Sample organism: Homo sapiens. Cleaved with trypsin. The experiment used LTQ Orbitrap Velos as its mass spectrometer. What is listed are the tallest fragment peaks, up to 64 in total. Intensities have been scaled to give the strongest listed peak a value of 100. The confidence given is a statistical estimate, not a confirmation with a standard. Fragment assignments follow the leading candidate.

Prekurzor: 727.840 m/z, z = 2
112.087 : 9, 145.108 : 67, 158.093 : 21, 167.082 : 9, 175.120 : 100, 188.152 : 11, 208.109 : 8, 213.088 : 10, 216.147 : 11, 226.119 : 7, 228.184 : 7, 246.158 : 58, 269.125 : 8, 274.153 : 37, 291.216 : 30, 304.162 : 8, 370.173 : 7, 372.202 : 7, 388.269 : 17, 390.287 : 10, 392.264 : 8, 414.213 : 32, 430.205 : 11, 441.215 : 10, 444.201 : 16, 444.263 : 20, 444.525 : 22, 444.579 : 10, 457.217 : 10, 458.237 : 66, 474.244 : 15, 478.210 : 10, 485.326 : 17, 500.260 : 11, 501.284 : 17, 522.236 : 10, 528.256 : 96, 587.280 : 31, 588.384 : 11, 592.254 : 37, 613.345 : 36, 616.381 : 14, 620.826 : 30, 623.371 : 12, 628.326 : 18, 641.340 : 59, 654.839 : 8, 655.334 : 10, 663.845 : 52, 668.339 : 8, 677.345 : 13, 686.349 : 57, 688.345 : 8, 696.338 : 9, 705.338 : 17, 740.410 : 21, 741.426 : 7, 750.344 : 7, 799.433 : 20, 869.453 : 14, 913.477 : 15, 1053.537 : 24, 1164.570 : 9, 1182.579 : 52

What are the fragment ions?
112.09,Imm-R-NH3
145.11,tag ion
158.09,y1-NH3
175.12,y1
246.16,a1
274.15,b1
304.16,y2
414.21,b3-CH4SO
458.24,y4-CH4SO
478.21,b3
522.24,y4
528.26,b4-CH4SO
587.28,y5-CH4SO
592.25,b4
641.34,b5-CH4SO
677.35,a5
686.35,y6-CH4SO
705.34,b5
740.41,b6-CH4SO
750.34,y6
799.43,y7-CH4SO
869.45,b7-CH4SO
913.48,y8-CH4SO

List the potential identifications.
1) (itraq4)-EGM(ox)NIVEAM(ox)ER, 0.99

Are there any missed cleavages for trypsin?
It has none.

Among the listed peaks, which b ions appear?
b1, b3, b4 and b5.